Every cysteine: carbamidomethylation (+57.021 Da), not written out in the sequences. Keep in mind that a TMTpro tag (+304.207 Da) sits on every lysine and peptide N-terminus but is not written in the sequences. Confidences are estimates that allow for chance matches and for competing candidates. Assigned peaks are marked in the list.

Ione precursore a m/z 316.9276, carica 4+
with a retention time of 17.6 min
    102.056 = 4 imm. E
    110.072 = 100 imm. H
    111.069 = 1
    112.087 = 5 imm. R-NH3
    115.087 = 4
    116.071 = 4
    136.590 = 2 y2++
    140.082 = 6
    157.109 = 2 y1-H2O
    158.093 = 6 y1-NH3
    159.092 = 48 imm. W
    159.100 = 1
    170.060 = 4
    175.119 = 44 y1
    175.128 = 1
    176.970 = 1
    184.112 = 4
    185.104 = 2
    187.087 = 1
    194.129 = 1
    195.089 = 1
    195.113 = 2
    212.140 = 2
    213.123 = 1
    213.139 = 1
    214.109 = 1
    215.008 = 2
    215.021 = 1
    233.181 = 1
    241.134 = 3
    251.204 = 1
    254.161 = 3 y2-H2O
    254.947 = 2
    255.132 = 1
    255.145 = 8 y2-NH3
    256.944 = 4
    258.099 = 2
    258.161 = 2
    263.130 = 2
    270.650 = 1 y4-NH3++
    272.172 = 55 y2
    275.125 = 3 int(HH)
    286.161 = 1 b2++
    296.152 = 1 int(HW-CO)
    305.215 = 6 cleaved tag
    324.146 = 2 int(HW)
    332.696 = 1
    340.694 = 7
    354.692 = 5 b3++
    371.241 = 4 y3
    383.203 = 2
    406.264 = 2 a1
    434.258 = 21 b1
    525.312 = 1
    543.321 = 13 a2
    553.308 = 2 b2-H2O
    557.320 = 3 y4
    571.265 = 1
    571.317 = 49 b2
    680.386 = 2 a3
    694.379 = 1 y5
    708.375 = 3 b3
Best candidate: EHHWVPR [99%]
Modifications: only the fixed ones; Molecular formula: C52[13C]7H86N16[15N]2O13; Calculated monoisotopic mass: 1263.6797 Da; Cleavages seen: 6 of 6; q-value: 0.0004; Protein match: Eukaryotic translation initiation factor 4 gamma 2 (EIF4G2, P78344); Protein positions: 306-312; Species: Homo sapiens

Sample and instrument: Species sampled: Homo sapiens. The sample: material: cells; health: childhood B cell precursor acute lymphoblastic leukemia; extract: soluble protein after heat treatment; fraction: 55. The digest was prepared with trypsin. The spectra come from Q Exactive HF, and fragmentation was by HCD.